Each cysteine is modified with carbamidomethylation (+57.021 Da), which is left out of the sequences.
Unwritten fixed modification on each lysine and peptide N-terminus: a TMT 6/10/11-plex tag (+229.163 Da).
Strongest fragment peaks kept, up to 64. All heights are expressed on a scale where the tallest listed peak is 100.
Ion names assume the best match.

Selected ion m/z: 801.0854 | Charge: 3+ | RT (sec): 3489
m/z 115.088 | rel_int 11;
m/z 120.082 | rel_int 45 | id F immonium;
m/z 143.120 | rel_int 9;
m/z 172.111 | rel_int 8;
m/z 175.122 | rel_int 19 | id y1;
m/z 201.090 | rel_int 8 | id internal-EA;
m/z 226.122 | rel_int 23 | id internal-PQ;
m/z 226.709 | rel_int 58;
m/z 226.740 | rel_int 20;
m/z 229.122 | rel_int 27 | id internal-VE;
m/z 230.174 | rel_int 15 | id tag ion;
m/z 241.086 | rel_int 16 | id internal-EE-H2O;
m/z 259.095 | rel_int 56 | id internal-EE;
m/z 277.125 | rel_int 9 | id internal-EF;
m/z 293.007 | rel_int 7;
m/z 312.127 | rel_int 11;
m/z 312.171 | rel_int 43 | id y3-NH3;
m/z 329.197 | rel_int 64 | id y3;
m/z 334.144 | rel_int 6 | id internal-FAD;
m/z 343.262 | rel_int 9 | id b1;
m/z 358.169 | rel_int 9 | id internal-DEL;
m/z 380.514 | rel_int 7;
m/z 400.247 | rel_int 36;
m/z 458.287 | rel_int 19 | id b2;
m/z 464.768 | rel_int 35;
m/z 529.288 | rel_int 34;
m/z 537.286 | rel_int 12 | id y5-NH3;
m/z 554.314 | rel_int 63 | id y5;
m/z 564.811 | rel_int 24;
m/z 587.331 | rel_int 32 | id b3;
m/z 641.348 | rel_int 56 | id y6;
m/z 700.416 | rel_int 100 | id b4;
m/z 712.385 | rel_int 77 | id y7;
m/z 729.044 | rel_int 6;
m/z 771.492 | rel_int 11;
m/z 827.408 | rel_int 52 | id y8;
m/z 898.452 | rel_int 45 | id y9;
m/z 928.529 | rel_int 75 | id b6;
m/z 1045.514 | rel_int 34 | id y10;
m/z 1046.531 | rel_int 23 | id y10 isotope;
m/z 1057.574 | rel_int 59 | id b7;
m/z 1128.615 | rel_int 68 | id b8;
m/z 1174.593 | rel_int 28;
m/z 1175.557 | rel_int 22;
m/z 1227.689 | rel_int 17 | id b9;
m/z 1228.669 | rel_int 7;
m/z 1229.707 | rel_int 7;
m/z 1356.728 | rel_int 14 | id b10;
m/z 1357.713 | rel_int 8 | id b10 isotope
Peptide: IDELVEEAVEFADASPQPGR (99%)
Mods: only the fixed ones; Calculated mass: 2400.2012 Da; Explained intensity: 76%; Bonds covered: 16 of 19; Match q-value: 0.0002; Neutral mass: 2400.234 Da

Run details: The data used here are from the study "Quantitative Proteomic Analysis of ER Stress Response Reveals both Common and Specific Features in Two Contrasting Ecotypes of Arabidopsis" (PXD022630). Sample organism: Arabidopsis thaliana. Sample details: material: whole seedlings. Digestion enzyme: trypsin. Precursors were fragmented using HCD; instrument: Q Exactive.